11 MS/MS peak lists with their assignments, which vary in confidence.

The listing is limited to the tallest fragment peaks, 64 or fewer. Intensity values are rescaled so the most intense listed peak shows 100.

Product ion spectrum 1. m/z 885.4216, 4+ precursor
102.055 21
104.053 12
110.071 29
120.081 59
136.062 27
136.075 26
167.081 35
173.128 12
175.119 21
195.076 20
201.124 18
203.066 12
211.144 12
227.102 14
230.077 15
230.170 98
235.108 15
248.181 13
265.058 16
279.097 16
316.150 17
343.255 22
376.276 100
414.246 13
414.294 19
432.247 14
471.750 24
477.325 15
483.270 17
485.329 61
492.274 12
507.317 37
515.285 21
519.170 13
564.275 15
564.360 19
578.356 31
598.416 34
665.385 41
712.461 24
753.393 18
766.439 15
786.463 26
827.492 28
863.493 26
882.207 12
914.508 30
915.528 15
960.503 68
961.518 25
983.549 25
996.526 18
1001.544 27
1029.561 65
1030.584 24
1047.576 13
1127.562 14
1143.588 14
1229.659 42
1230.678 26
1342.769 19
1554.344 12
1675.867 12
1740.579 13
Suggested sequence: [TMT6plex]-LAALNDSSLDLSMDSDNSM[Oxidation]SVPS[Phospho]PTSAMK[TMT6plex] [70%]; else [TMT6plex]-LAALNDSSLDLSM[Oxidation]DSDNSMSVPS[Phospho]PTSAMK[TMT6plex] [25%]
Localization is not certain.
Peak annotations (best match):
102.055 21 ?
104.053 12 M immonium
110.071 29 ?
120.081 59 ?
136.062 27 ?
136.075 26 ?
167.081 35 ?
173.128 12 int(SL-CO)
175.119 21 ?
195.076 20 ?
201.124 18 int(SL)
203.066 12 int(DS)
211.144 12 ?
227.102 14 ?
230.077 15 int(ND)
230.170 98 cleaved tag
235.108 15 ?
248.181 13 ?
265.058 16 int(PS[Phospho])
279.097 16 ?
316.150 17 int(SLD)
343.255 22 b1
376.276 100 y1
414.246 13 ?
414.294 19 b2
432.247 14 y6 2+
471.750 24 ?
477.325 15 ?
483.270 17 ?
485.329 61 b3
492.274 12 ?
507.317 37 y2
515.285 21 y8-H3PO4 2+
519.170 13 ?
564.275 15 y8 2+
564.360 19 ?
578.356 31 y3
598.416 34 b4
665.385 41 y4
712.461 24 b5
753.393 18 ?
766.439 15 y5
786.463 26 ?
827.492 28 b6
863.493 26 y6
882.207 12 ?
914.508 30 b7
915.528 15 ?
960.503 68 ?
961.518 25 ?
983.549 25 b8-H2O
996.526 18 ?
1001.544 27 b8
1029.561 65 y8-H3PO4
1030.584 24 ?
1047.576 13 ?
1127.562 14 ?
1143.588 14 ?
1229.659 42 b10
1230.678 26 ?
1342.769 19 ?
1554.344 12 ?
1675.867 12 b14
1740.579 13 ?

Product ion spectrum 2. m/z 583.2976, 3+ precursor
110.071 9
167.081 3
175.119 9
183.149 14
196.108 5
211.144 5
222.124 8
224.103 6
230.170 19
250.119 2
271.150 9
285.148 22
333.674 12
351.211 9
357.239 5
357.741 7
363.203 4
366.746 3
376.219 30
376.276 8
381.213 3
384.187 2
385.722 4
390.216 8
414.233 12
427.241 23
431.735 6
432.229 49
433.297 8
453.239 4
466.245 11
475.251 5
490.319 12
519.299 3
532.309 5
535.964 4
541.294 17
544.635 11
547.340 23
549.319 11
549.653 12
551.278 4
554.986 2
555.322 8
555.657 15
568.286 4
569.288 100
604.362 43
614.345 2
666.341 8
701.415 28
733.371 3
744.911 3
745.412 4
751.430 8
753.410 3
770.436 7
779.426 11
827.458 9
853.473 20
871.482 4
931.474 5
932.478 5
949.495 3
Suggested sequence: [TMT6plex]-SDHPLTS[Phospho]PGGGGK[TMT6plex] [80%]; else [TMT6plex]-SDHPLT[Phospho]SPGGGGK[TMT6plex] [20%]
Localization is not certain.
Peak annotations (best match):
110.071 9 H immonium
167.081 3 ?
175.119 9 ?
183.149 14 int(PL-CO)
196.108 5 ?
211.144 5 int(PL)
222.124 8 ?
224.103 6 ?
230.170 19 cleaved tag
250.119 2 ?
271.150 9 ?
285.148 22 b3 2+
333.674 12 b4 2+
351.211 9 y6 2+
357.239 5 ?
357.741 7 ?
363.203 4 ?
366.746 3 ?
376.219 30 ?
376.276 8 y1
381.213 3 b5-H2O 2+
384.187 2 ?
385.722 4 y7-H3PO4 2+
390.216 8 b5 2+
414.233 12 ?
427.241 23 ?
431.735 6 b6-H2O 2+
432.229 49 b2
433.297 8 y2
453.239 4 ?
466.245 11 ?
475.251 5 b7-H3PO4 2+
490.319 12 y3
519.299 3 ?
532.309 5 ?
535.964 4 ?
541.294 17 a3
544.635 11 ?
547.340 23 y4
549.319 11 ?
549.653 12 ?
551.278 4 b3-H2O
554.986 2 ?
555.322 8 ?
555.657 15 ?
568.286 4 ?
569.288 100 b3
604.362 43 y5
614.345 2 ?
666.341 8 b4
701.415 28 y6
733.371 3 ?
744.911 3 ?
745.412 4 ?
751.430 8 a5
753.410 3 ?
770.436 7 y7-H3PO4
779.426 11 b5
827.458 9 ?
853.473 20 ?
871.482 4 y8-H3PO4
931.474 5 ?
932.478 5 ?
949.495 3 b7-H3PO4

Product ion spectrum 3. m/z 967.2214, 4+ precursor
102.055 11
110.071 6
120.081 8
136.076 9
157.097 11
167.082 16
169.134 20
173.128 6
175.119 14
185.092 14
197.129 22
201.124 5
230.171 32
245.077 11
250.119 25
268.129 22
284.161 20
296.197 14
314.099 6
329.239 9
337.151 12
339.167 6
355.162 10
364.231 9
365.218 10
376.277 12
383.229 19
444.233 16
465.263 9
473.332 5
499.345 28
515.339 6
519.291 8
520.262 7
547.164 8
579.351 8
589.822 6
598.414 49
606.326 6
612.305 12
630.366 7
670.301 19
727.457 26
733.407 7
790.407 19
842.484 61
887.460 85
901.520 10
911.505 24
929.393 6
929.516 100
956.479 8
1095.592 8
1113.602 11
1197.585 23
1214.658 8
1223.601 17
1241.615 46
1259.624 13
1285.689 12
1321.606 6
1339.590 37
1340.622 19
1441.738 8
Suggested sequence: [TMT6plex]-VGLVEDSPSTAGDGDDSPVVSLTVPSTS[Phospho]PPSSSGLSR [85%]
Peak annotations:
102.055 11 E immonium
110.071 6 ?
120.081 8 ?
136.076 9 ?
157.097 11 int(SP-CO)
167.082 16 int(SP-H2O)
169.134 20 int(PV-CO)
173.128 6 int(SL-CO)
175.119 14 y1
185.092 14 int(SP)
197.129 22 int(PV)
201.124 5 int(SL)
230.171 32 cleaved tag
245.077 11 int(ED)
250.119 25 ?
268.129 22 ?
284.161 20 int(SPV)
296.197 14 int(PVV)
314.099 6 ?
329.239 9 b1
337.151 12 ?
339.167 6 ?
355.162 10 ?
364.231 9 ?
365.218 10 ?
376.277 12 ?
383.229 19 int(SPVV)
444.233 16 y9 2+
465.263 9 ?
473.332 5 ?
499.345 28 b3
515.339 6 ?
519.291 8 y5
520.262 7 ?
547.164 8 ?
579.351 8 ?
589.822 6 ?
598.414 49 b4
606.326 6 y6
612.305 12 ?
630.366 7 ?
670.301 19 y13 2+
727.457 26 b5
733.407 7 ?
790.407 19 y8
842.484 61 b6
887.460 85 y9
901.520 10 a7
911.505 24 b7-H2O
929.393 6 ?
929.516 100 b7
956.479 8 y10-H3PO4
1095.592 8 b9-H2O
1113.602 11 b9
1197.585 23 ?
1214.658 8 b10
1223.601 17 ?
1241.615 46 y13-H3PO4
1259.624 13 ?
1285.689 12 b11
1321.606 6 ?
1339.590 37 y13
1340.622 19 ?
1441.738 8 y15-H3PO4

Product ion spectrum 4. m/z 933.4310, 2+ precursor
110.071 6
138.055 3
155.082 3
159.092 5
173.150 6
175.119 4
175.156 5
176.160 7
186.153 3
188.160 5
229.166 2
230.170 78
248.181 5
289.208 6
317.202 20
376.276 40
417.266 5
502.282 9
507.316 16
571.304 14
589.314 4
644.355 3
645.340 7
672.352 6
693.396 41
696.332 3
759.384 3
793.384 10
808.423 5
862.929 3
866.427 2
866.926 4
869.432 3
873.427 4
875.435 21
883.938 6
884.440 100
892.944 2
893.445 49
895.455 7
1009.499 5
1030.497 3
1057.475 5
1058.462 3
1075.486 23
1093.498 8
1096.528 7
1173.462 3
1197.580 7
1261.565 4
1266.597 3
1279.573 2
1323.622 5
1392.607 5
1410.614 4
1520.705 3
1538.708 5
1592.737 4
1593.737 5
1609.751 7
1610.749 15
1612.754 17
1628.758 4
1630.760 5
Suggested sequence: [TMT6plex]-SQGS[Phospho]TSNSDWMK[TMT6plex] [70%]; else [TMT6plex]-SQGST[Phospho]SNSDWMK[TMT6plex] [30%]
Localization is not certain.
Peak annotations (best match):
110.071 6 ?
138.055 3 ?
155.082 3 ?
159.092 5 W immonium
173.150 6 ?
175.119 4 ?
175.156 5 ?
176.160 7 ?
186.153 3 ?
188.160 5 ?
229.166 2 ?
230.170 78 cleaved tag
248.181 5 ?
289.208 6 a1
317.202 20 b1
376.276 40 y1
417.266 5 a2
502.282 9 b3
507.316 16 y2
571.304 14 b4-H3PO4
589.314 4 ?
644.355 3 ?
645.340 7 ?
672.352 6 b5-H3PO4
693.396 41 y3
696.332 3 ?
759.384 3 b6-H3PO4
793.384 10 ?
808.423 5 y4
862.929 3 ?
866.427 2 ?
866.926 4 ?
869.432 3 ?
873.427 4 b7-H3PO4
875.435 21 ?
883.938 6 ?
884.440 100 p-H3PO4 2+
892.944 2 ?
893.445 49 ?
895.455 7 y5
1009.499 5 y6
1030.497 3 ?
1057.475 5 ?
1058.462 3 ?
1075.486 23 b9-H3PO4
1093.498 8 ?
1096.528 7 y7
1173.462 3 b9
1197.580 7 y8
1261.565 4 b10-H3PO4
1266.597 3 y9-H3PO4
1279.573 2 ?
1323.622 5 y10-H3PO4
1392.607 5 b11-H3PO4
1410.614 4 ?
1520.705 3 ?
1538.708 5 ?
1592.737 4 ?
1593.737 5 ?
1609.751 7 ?
1610.749 15 ?
1612.754 17 ?
1628.758 4 ?
1630.760 5 ?

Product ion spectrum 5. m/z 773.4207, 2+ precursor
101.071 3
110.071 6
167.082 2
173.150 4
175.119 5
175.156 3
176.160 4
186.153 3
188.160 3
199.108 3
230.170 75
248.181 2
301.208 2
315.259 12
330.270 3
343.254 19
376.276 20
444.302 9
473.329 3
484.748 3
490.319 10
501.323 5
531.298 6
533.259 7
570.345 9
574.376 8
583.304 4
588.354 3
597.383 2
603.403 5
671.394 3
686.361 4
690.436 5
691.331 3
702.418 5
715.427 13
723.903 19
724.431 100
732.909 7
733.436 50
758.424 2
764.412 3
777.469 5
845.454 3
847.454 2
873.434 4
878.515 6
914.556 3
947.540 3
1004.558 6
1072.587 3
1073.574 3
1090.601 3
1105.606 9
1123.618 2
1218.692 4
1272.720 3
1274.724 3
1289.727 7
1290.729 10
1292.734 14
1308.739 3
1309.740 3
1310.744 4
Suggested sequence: [TMT6plex]-LTGS[Phospho]TSSLNK[TMT6plex] [90%]; else [TMT6plex]-LTGST[Phospho]SSLNK[TMT6plex] [10%]
Localization is not certain.
Peak annotations (best match):
101.071 3 ?
110.071 6 ?
167.082 2 ?
173.150 4 ?
175.119 5 ?
175.156 3 ?
176.160 4 ?
186.153 3 ?
188.160 3 ?
199.108 3 ?
230.170 75 cleaved tag
248.181 2 ?
301.208 2 ?
315.259 12 a1
330.270 3 ?
343.254 19 b1
376.276 20 y1
444.302 9 b2
473.329 3 a3
484.748 3 ?
490.319 10 y2
501.323 5 b3
531.298 6 ?
533.259 7 ?
570.345 9 b4-H3PO4
574.376 8 ?
583.304 4 ?
588.354 3 ?
597.383 2 ?
603.403 5 y3
671.394 3 b5-H3PO4
686.361 4 ?
690.436 5 y4
691.331 3 ?
702.418 5 ?
715.427 13 ?
723.903 19 ?
724.431 100 p-H3PO4 2+
732.909 7 ?
733.436 50 ?
758.424 2 b6-H3PO4
764.412 3 p-H2O 2+
777.469 5 y5
845.454 3 b7-H3PO4
847.454 2 ?
873.434 4 ?
878.515 6 y6
914.556 3 ?
947.540 3 y7-H3PO4
1004.558 6 y8-H3PO4
1072.587 3 b9-H3PO4
1073.574 3 ?
1090.601 3 ?
1105.606 9 y9-H3PO4
1123.618 2 ?
1218.692 4 ?
1272.720 3 ?
1274.724 3 ?
1289.727 7 ?
1290.729 10 ?
1292.734 14 ?
1308.739 3 ?
1309.740 3 ?
1310.744 4 ?

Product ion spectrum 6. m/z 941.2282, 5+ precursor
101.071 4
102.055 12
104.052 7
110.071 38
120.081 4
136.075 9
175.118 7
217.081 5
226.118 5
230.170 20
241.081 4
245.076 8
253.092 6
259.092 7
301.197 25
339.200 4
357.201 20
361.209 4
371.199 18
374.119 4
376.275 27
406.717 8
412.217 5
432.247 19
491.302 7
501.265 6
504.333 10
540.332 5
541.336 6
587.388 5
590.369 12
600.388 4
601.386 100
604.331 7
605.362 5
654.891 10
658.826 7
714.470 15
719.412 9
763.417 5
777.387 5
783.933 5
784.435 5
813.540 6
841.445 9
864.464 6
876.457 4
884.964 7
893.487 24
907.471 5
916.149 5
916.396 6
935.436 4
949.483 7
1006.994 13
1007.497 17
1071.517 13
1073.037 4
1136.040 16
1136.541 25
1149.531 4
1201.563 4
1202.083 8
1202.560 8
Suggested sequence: [TMT6plex]-MAPPPK[TMT6plex]EVEEDSEDEEMSEDEDDS[Phospho]SGEEEVVIPQK[TMT6plex] [40%]; else [TMT6plex]-MAPPPK[TMT6plex]EVEEDSEDEEMSEDEDDSS[Phospho]GEEEVVIPQK[TMT6plex] [35%]; else [TMT6plex]-MAPPPK[TMT6plex]EVEEDSEDEEMS[Phospho]EDEDDSSGEEEVVIPQK[TMT6plex] [20%]
Localization is not certain.
Peak annotations (best match):
101.071 4 Q immonium
102.055 12 E immonium
104.052 7 M immonium
110.071 38 ?
120.081 4 ?
136.075 9 ?
175.118 7 ?
217.081 5 int(SE)
226.118 5 int(PQ)
230.170 20 cleaved tag
241.081 4 int(EE-H2O)
245.076 8 int(ED)
253.092 6 ?
259.092 7 int(EE)
301.197 25 y3 2+
339.200 4 int(IPQ)
357.201 20 ?
361.209 4 b1
371.199 18 ?
374.119 4 int(EED)
376.275 27 y1
406.717 8 ?
412.217 5 ?
432.247 19 b2
491.302 7 ?
501.265 6 ?
504.333 10 y2
540.332 5 ?
541.336 6 ?
587.388 5 ?
590.369 12 ?
600.388 4 ?
601.386 100 y3
604.331 7 ?
605.362 5 b7 2+
654.891 10 b8 2+
658.826 7 ?
714.470 15 y4
719.412 9 b9 2+
763.417 5 ?
777.387 5 ?
783.933 5 b10 2+
784.435 5 b10 2+ isotope
813.540 6 y5
841.445 9 b11 2+
864.464 6 ?
876.457 4 b12-NH3 2+
884.964 7 b12 2+
893.487 24 ?
907.471 5 ?
916.149 5 ?
916.396 6 ?
935.436 4 ?
949.483 7 b13 2+
1006.994 13 b14 2+
1007.497 17 b14 2+ isotope
1071.517 13 b15 2+
1073.037 4 ?
1136.040 16 b16 2+
1136.541 25 b16 2+ isotope
1149.531 4 ?
1201.563 4 b17 2+
1202.083 8 ?
1202.560 8 ?

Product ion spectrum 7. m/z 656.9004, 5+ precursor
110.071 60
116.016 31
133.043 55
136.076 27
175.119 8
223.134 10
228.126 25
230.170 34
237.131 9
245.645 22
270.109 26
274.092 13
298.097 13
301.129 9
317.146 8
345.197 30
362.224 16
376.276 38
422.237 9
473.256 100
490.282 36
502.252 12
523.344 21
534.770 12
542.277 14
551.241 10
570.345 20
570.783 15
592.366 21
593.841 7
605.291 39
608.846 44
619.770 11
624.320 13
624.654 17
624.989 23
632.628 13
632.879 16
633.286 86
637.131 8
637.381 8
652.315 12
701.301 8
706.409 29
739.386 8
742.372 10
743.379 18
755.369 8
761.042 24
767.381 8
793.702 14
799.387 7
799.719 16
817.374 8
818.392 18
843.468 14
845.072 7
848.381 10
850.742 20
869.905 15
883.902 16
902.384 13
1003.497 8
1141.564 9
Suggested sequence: [TMT6plex]-DQC[Carbamidomethyl]PGDGPERPEAGAIYHC[Carbamidomethyl]HNS[Phospho]FK[TMT6plex] [99%]
Peak annotations:
110.071 60 H immonium
116.016 31 ?
133.043 55 C(cam) immonium
136.076 27 Y immonium
175.119 8 ?
223.134 10 ?
228.126 25 ?
230.170 34 cleaved tag
237.131 9 ?
245.645 22 ?
270.109 26 int(PGD)
274.092 13 ?
298.097 13 int(HC[Carbamidomethyl])
301.129 9 int(YH)
317.146 8 ?
345.197 30 b1
362.224 16 ?
376.276 38 y1
422.237 9 y5-H3PO4 2+
473.256 100 b2
490.282 36 ?
502.252 12 y6-H3PO4 2+
523.344 21 y2
534.770 12 ?
542.277 14 ?
551.241 10 y6 2+
570.345 20 ?
570.783 15 y7-H3PO4 2+
592.366 21 y3-H3PO4
593.841 7 ?
605.291 39 a3
608.846 44 ?
619.770 11 y7 2+
624.320 13 ?
624.654 17 ?
624.989 23 ?
632.628 13 ?
632.879 16 ?
633.286 86 b3
637.131 8 ?
637.381 8 ?
652.315 12 y8-H3PO4 2+
701.301 8 y8 2+
706.409 29 y4-H3PO4
739.386 8 ?
742.372 10 ?
743.379 18 ?
755.369 8 ?
761.042 24 ?
767.381 8 ?
793.702 14 y18 3+
799.387 7 ?
799.719 16 ?
817.374 8 ?
818.392 18 ?
843.468 14 y5-H3PO4
845.072 7 ?
848.381 10 b14 2+
850.742 20 ?
869.905 15 ?
883.902 16 b15 2+
902.384 13 b6
1003.497 8 y6-H3PO4
1141.564 9 ?

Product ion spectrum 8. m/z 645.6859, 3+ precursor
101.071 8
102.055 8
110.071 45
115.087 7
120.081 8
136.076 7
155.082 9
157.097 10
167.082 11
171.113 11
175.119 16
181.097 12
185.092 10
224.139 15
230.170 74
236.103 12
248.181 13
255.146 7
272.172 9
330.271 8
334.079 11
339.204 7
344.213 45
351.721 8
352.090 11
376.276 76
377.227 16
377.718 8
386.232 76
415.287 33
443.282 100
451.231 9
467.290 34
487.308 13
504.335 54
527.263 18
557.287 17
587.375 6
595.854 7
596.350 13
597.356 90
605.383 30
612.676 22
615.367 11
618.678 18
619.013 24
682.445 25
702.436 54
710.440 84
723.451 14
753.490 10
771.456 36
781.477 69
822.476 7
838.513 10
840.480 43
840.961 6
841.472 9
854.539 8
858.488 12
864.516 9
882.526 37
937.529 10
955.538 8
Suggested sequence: [TMT6plex]-NVPGLATPSS[Phospho]PTQK[TMT6plex] [95%]
Peak annotations:
101.071 8 Q immonium
102.055 8 ?
110.071 45 ?
115.087 7 ?
120.081 8 ?
136.076 7 ?
155.082 9 int(PG)
157.097 10 int(PS-CO)
167.082 11 int(PS-H2O)
171.113 11 int(GL)
175.119 16 ?
181.097 12 ?
185.092 10 int(PS)
224.139 15 ?
230.170 74 cleaved tag
236.103 12 ?
248.181 13 ?
255.146 7 ?
272.172 9 ?
330.271 8 ?
334.079 11 int(PSS[Phospho]-H2O)
339.204 7 int(PGLA)
344.213 45 b1
351.721 8 y4 2+
352.090 11 int(PSS[Phospho])
376.276 76 y1
377.227 16 ?
377.718 8 ?
386.232 76 y5-H3PO4 2+
415.287 33 a2
443.282 100 b2
451.231 9 ?
467.290 34 ?
487.308 13 y2-NH3
504.335 54 y2
527.263 18 y7 2+
557.287 17 ?
587.375 6 y3-H2O
595.854 7 ?
596.350 13 ?
597.356 90 b4
605.383 30 y3
612.676 22 ?
615.367 11 ?
618.678 18 ?
619.013 24 ?
682.445 25 a5
702.436 54 y4
710.440 84 b5
723.451 14 ?
753.490 10 ?
771.456 36 y5-H3PO4
781.477 69 b6
822.476 7 ?
838.513 10 ?
840.480 43 ?
840.961 6 ?
841.472 9 ?
854.539 8 ?
858.488 12 y6-H3PO4
864.516 9 b7-H2O
882.526 37 b7
937.529 10 ?
955.538 8 y7-H3PO4

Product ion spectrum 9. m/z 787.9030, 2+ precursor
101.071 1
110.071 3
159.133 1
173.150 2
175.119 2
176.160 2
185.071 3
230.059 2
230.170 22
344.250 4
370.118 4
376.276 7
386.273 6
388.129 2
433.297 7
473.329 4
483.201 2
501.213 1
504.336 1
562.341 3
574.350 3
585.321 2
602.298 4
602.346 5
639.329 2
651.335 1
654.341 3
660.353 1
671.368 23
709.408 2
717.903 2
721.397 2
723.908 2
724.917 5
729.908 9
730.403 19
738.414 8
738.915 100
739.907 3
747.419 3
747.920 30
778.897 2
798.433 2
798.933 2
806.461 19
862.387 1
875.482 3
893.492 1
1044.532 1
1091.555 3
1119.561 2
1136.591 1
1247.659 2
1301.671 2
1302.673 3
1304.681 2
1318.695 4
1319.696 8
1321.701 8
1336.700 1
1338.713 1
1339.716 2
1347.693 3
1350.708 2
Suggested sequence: [TMT6plex]-RSES[Phospho]PFEGK[TMT6plex] [99%]
Peak annotations:
101.071 1 ?
110.071 3 ?
159.133 1 ?
173.150 2 ?
175.119 2 ?
176.160 2 ?
185.071 3 ?
230.059 2 ?
230.170 22 cleaved tag
344.250 4 ?
370.118 4 ?
376.276 7 y1
386.273 6 b1
388.129 2 ?
433.297 7 y2
473.329 4 ?
483.201 2 ?
501.213 1 ?
504.336 1 ?
562.341 3 y3
574.350 3 a3
585.321 2 b3-NH3
602.298 4 ?
602.346 5 b3
639.329 2 ?
651.335 1 ?
654.341 3 ?
660.353 1 ?
671.368 23 b4-H3PO4
709.408 2 y4
717.903 2 ?
721.397 2 ?
723.908 2 ?
724.917 5 ?
729.908 9 ?
730.403 19 ?
738.414 8 ?
738.915 100 p-H3PO4 2+
739.907 3 ?
747.419 3 ?
747.920 30 ?
778.897 2 p-H2O 2+
798.433 2 ?
798.933 2 ?
806.461 19 y5
862.387 1 ?
875.482 3 y6-H3PO4
893.492 1 ?
1044.532 1 b7-H3PO4
1091.555 3 y8-H3PO4
1119.561 2 ?
1136.591 1 ?
1247.659 2 ?
1301.671 2 ?
1302.673 3 ?
1304.681 2 ?
1318.695 4 ?
1319.696 8 ?
1321.701 8 ?
1336.700 1 ?
1338.713 1 ?
1339.716 2 ?
1347.693 3 ?
1350.708 2 ?

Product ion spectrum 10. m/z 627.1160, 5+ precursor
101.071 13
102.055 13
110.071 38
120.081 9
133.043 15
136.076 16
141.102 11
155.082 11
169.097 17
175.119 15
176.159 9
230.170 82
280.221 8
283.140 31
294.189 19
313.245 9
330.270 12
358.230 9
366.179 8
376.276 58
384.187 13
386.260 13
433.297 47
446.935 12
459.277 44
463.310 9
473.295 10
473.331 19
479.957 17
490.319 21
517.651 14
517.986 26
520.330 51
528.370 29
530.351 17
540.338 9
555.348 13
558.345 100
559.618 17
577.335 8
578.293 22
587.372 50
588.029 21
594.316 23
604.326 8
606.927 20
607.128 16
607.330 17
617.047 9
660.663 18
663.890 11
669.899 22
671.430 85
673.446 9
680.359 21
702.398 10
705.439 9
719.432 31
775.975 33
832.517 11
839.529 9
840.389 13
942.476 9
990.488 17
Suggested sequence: [TMT6plex]-GATVLPANTPGS[Phospho]TGSGK[TMT6plex]EQC[Carbamidomethyl]C[Carbamidomethyl]SGK[TMT6plex] [25%]; else [TMT6plex]-GATVLPANT[Phospho]PGSTGSGK[TMT6plex]EQC[Carbamidomethyl]C[Carbamidomethyl]SGK[TMT6plex] [25%]; else [TMT6plex]-GATVLPANTPGSTGS[Phospho]GK[TMT6plex]EQC[Carbamidomethyl]C[Carbamidomethyl]SGK[TMT6plex] [25%]; else [TMT6plex]-GATVLPANTPGST[Phospho]GSGK[TMT6plex]EQC[Carbamidomethyl]C[Carbamidomethyl]SGK[TMT6plex] [10%]
Localization is not certain.
Peak annotations (best match):
101.071 13 Q immonium
102.055 13 E immonium
110.071 38 ?
120.081 9 ?
133.043 15 C(cam) immonium
136.076 16 ?
141.102 11 ?
155.082 11 ?
169.097 17 ?
175.119 15 ?
176.159 9 ?
230.170 82 cleaved tag
280.221 8 ?
283.140 31 int(PAN)
294.189 19 ?
313.245 9 ?
330.270 12 ?
358.230 9 b2
366.179 8 ?
376.276 58 y1
384.187 13 int(PANT)
386.260 13 ?
433.297 47 y2
446.935 12 ?
459.277 44 b3
463.310 9 ?
473.295 10 ?
473.331 19 ?
479.957 17 ?
490.319 21 ?
517.651 14 ?
517.986 26 ?
520.330 51 y3
528.370 29 ?
530.351 17 a4
540.338 9 b4-H2O
555.348 13 ?
558.345 100 b4
559.618 17 ?
577.335 8 ?
578.293 22 ?
587.372 50 ?
588.029 21 ?
594.316 23 ?
604.326 8 ?
606.927 20 ?
607.128 16 ?
607.330 17 ?
617.047 9 ?
660.663 18 ?
663.890 11 ?
669.899 22 ?
671.430 85 b5
673.446 9 ?
680.359 21 y4
702.398 10 ?
705.439 9 ?
719.432 31 ?
775.975 33 ?
832.517 11 ?
839.529 9 ?
840.389 13 y5
942.476 9 ?
990.488 17 y15-H3PO4 2+

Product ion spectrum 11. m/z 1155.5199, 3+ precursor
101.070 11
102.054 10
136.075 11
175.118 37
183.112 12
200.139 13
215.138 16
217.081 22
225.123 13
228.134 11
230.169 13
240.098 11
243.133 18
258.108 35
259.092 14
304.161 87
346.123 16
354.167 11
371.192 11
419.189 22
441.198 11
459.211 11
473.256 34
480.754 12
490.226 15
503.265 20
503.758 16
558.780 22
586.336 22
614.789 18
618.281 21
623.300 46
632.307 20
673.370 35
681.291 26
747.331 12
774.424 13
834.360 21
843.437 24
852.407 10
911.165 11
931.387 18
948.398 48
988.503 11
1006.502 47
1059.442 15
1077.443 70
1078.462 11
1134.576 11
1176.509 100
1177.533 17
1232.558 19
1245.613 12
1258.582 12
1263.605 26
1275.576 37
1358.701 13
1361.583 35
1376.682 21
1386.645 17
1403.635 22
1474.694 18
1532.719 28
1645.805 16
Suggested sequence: [TMT6plex]-QDLSTS[Phospho]YQELSEELEQVVENSEQADER [90%]; else [TMT6plex]-QDLST[Phospho]SYQELSEELEQVVENSEQADER [5%]
Localization is not certain.
Peak annotations (best match):
101.070 11 Q immonium
102.054 10 E immonium
136.075 11 Y immonium
175.118 37 y1
183.112 12 ?
200.139 13 int(QV-CO)
215.138 16 int(EL-CO)
217.081 22 int(SE)
225.123 13 int(EL-H2O)
228.134 11 int(QV)
230.169 13 cleaved tag
240.098 11 int(QE-H2O)
243.133 18 int(EL)
258.108 35 int(QE)
259.092 14 int(EE)
304.161 87 y2
346.123 16 int(SEE)
354.167 11 ?
371.192 11 int(QEL)
419.189 22 y3
441.198 11 ?
459.211 11 int(ELSE)
473.256 34 b2
480.754 12 ?
490.226 15 y4
503.265 20 ?
503.758 16 ?
558.780 22 ?
586.336 22 b3
614.789 18 ?
618.281 21 y5
623.300 46 ?
632.307 20 ?
673.370 35 b4
681.291 26 ?
747.331 12 y6
774.424 13 b5
834.360 21 y7
843.437 24 b6-H3PO4
852.407 10 ?
911.165 11 ?
931.387 18 y8-NH3
948.398 48 y8
988.503 11 ?
1006.502 47 b7-H3PO4
1059.442 15 y9-H2O
1077.443 70 y9
1078.462 11 ?
1134.576 11 b8-H3PO4
1176.509 100 y10
1177.533 17 ?
1232.558 19 ?
1245.613 12 ?
1258.582 12 ?
1263.605 26 b9-H3PO4
1275.576 37 y11
1358.701 13 ?
1361.583 35 b9
1376.682 21 b10-H3PO4
1386.645 17 ?
1403.635 22 y12
1474.694 18 ?
1532.719 28 ?
1645.805 16 ?

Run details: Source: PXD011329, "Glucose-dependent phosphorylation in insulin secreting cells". Sample: Rattus norvegicus. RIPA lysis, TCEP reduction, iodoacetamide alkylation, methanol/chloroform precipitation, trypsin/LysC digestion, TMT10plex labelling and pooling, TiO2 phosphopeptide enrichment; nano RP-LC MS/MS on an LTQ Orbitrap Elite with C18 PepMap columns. The proteins had been digested by trypsin. The experiment used LTQ Orbitrap Elite as its mass spectrometer.